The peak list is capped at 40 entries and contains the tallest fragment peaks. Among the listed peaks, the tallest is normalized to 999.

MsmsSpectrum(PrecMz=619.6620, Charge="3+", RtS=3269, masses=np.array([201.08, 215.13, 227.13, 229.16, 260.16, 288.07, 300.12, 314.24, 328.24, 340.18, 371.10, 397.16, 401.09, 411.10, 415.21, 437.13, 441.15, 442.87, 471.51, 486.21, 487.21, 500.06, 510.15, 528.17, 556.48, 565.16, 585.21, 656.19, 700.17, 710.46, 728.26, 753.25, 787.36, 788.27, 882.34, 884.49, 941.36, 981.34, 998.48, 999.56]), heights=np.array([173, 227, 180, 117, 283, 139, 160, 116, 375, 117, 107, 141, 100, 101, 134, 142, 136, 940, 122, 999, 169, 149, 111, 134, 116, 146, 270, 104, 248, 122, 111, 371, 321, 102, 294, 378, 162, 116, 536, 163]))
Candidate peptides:
1. VDIISMSLGGPSDVPELK (0.99)
Modifications: none
Monoisotopic mass: 1855.9601 Da
Intensity explained: 64%
Bonds covered: 12 of 17
Organism: Bacillus subtilis
Order not fixed by the main ion series: V1-D2, M6-S7, S12-D13, P15-E16, L17-K18
Identified fragments: {"215.13": "b2", "260.16": "y2", "300.12": "a3", "328.24": "b3", "371.10": "y3-H2O", "441.15": "b4", "442.87": "y8^2", "471.51": "y9^2", "486.21": "y4", "510.15": "b5-H2O", "528.17": "b5", "556.48": "y11^2", "585.21": "y5", "728.26": "b7-H2O", "787.36": "y7", "788.27": "y7 isotope", "884.49": "y8", "941.36": "y9", "998.48": "y10", "999.56": "y10 isotope"}

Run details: The sample originates from Bacillus subtilis subsp. subtilis NCIB 3610 = ATCC 6051 = DSM 10. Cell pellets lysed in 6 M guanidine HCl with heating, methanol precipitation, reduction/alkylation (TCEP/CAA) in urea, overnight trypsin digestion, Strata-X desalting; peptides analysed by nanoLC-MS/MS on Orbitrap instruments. Sample conditions: strain: NCIB 3610; material: pellicle biofilm cells; time: 32 h. Proteins were cut into peptides with trypsin. Fragmentation type: HCD. Fragment tolerance: 0.5 m/z.